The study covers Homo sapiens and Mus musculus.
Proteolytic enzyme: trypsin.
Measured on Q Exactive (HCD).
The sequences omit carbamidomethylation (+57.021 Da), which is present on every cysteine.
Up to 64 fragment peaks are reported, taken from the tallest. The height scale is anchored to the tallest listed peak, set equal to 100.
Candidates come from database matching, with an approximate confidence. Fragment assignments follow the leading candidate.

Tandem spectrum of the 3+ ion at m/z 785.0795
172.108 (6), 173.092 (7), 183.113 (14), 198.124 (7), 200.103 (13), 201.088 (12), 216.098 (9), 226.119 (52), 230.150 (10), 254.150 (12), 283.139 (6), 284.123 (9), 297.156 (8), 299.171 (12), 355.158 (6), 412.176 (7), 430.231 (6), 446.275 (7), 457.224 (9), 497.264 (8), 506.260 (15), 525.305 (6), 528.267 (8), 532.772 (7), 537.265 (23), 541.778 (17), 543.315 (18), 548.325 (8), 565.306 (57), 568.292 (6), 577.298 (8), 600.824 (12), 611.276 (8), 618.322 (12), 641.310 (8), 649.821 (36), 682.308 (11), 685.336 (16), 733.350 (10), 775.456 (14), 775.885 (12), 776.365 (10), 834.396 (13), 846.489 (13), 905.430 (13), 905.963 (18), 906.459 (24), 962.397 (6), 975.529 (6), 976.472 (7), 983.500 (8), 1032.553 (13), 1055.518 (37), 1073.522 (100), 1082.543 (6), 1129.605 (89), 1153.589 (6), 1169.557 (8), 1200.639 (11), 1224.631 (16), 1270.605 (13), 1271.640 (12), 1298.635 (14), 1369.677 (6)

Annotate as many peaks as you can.
1129.605 is y11 | 565.306 is y11++ | 226.119 is int APG | 906.459 is y19++ isotope | 543.315 is b5 | 905.963 is y19++ | 541.778 is b11++ | 1224.631 is b13 | 506.260 is b10++ | 775.456 is y7 | 200.103 is int GAA | 846.489 is y8 | 1032.553 is y10 | 299.171 is int AGAV | 201.088 is b2 | 600.824 is y12++ | 1200.639 is y12 | 284.123 is b3-H2O | 577.298 is b12++ | 297.156 is int AAPG | 548.325 is y4 | 173.092 is a2 | 532.772 is b11-H2O++ | 568.292 is b12-H2O++ | 525.305 is b5-H2O | 1082.543 is b11 | 430.231 is b4 | 975.529 is y9 | 1153.589 is b12 | 283.139 is int PGQ

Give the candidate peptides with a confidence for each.
AETKLPGQEGAAAPGEAGAVCLKK
Probability correct: 0.99

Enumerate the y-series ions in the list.
y4, y7, y8, y9, y10, y11, y12 and y19.

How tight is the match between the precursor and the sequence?
By calculation the m/z is 785.0775, which means an error of +2.5 ppm.

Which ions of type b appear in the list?
b2, b4, b5, b10, b11, b12 and b13.